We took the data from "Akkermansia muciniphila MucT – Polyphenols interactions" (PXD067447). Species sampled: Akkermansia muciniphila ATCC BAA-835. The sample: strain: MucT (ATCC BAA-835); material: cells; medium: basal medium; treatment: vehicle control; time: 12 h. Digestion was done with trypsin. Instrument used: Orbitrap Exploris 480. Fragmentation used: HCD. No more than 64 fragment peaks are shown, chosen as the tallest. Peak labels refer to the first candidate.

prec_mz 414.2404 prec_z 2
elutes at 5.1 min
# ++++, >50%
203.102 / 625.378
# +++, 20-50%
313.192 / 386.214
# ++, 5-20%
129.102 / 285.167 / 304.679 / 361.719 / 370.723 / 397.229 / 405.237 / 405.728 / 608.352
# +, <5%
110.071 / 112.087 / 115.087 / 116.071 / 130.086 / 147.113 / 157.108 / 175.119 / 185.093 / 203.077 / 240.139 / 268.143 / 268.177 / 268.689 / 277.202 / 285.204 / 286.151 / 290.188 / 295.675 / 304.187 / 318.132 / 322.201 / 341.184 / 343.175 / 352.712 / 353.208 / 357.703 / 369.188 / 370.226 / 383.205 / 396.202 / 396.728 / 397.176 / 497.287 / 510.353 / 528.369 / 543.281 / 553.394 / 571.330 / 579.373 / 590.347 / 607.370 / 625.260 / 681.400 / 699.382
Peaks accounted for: y2 at 203.10; y3 at 318.13; y5 at 543.28; y6 at 699.38; b2 at 285.20; b4 at 510.35; b5 at 625.38; b5^2 at 313.19; b6^2 at 361.72; y2-H2O at 185.09; y4-H2O at 397.18; y6-H2O^2 at 341.18; b2-NH3 at 268.18; b5-H2O at 607.37; b5-NH3 at 608.35; b5-H2O^2 at 304.19; b5-NH3^2 at 304.68; b6-H2O^2 at 352.71; b6-NH3^2 at 353.21; precursor-H2O^2 at 405.24; precursor-NH3^2 at 405.73; RKPD internal at 497.29; immonium R-NH3 at 112.09
Likeliest peptide: KRKPDPS
Confidence: 99%
Chemical formula: C35H62N12O11
Monoisotopic mass: 826.4661 Da
Precursor mass error: +0.2 ppm
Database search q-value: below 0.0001
Neutral mass: 826.466 Da